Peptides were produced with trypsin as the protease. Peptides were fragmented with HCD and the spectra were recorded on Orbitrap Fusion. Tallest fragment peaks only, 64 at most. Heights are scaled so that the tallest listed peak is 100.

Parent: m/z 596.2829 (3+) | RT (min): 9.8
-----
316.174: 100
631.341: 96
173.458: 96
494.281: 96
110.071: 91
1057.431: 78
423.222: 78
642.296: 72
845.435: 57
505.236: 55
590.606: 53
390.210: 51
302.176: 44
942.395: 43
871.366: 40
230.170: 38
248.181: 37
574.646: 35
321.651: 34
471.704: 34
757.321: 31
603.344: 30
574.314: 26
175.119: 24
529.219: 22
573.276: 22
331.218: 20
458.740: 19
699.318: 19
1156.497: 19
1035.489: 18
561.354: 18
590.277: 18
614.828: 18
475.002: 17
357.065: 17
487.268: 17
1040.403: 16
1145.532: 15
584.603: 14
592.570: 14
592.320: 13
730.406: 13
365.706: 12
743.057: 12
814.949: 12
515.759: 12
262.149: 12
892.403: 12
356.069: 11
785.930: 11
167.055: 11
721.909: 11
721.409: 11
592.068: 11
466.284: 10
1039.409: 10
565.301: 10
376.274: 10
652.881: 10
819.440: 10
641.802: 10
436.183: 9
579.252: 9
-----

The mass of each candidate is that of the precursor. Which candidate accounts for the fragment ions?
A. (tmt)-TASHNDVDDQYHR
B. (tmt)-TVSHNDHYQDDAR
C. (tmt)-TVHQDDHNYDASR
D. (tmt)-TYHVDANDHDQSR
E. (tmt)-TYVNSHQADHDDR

Choice D ((tmt)-TYHVDANDHDQSR).

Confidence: 99%
Fragment matches: [(110.071, "imm(H)"), (175.119, "y(1)"), (230.170, "cleaved tag"), (262.149, "y(2)"), (316.174, "b(3) 2+"), (321.651, "y(5) 2+"), (331.218, "b(1)"), (365.706, "b(4) 2+"), (390.210, "y(3)"), (423.222, "b(5) 2+"), (436.183, "y(7) 2+"), (458.740, "b(6) 2+"), (466.284, "a(2)"), (471.704, "y(8) 2+"), (494.281, "b(2)"), (505.236, "y(4)"), (515.759, "b(7) 2+"), (529.219, "y(9) 2+"), (573.276, "b(8) 2+"), (590.277, "precursor-H2O 3+"), (590.606, "precursor-NH3 3+"), (603.344, "a(3)"), (631.341, "b(3)"), (641.802, "b(9) 2+"), (642.296, "y(5)"), (699.318, "b(10) 2+"), (730.406, "b(4)"), (757.321, "y(6)"), (845.435, "b(5)"), (871.366, "y(7)"), (942.395, "y(8)"), (1039.409, "y(9)-H2O"), (1040.403, "y(9)-NH3"), (1057.431, "y(9)"), (1145.532, "b(8)"), (1156.497, "y(10)")]